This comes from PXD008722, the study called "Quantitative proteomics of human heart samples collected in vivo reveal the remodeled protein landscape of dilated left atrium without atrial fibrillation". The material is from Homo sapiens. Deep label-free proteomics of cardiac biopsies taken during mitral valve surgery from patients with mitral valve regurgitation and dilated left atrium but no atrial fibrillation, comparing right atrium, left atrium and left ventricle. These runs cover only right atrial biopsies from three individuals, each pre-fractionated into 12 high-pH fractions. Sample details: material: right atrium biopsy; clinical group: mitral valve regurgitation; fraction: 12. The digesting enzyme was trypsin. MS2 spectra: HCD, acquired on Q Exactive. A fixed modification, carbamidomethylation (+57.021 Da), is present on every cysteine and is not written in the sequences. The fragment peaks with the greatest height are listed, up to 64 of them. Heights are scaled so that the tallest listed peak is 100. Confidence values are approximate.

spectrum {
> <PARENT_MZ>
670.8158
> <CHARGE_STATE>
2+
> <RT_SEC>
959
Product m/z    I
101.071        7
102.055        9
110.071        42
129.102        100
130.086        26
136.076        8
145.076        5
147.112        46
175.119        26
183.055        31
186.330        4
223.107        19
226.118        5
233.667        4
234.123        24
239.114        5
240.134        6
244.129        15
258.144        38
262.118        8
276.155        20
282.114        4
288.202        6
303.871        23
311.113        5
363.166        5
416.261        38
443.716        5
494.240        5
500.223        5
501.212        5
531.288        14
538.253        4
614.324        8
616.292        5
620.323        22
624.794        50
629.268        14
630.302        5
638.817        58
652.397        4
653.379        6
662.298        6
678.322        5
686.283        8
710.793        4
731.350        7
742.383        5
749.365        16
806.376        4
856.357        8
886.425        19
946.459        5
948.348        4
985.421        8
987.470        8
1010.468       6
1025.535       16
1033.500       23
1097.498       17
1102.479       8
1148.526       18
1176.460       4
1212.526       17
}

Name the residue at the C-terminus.
The residue is arginine (R).

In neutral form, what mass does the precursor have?
With 1.00728 as the proton mass, (m/z − 1.00728) × 2 = 1339.617 Da.

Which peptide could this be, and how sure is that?
KDSGFQM(ox)N(deam)QLR
ID confidence: 90%
Other contenders: KDSGFQM(ox)NQ(deam)LR - 5%

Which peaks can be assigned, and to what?
* 101.07 = imm Q
* 175.12 = y1
* 226.12 = b2-H2O
* 244.13 = b2
* 288.20 = y2
* 416.26 = y3
* 531.29 = y4
* 614.32 = y5-CH4SO
* 638.82 = prec-CH4SO^2
* 662.30 = prec-NH3^2
* 678.32 = y5
* 742.38 = y6-CH4SO
* 806.38 = y6
* 1010.47 = y8
* 1033.50 = y9-CH4SO
* 1097.50 = y9
* 1148.53 = y10-CH4SO
* 1212.53 = y10

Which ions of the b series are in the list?
b2.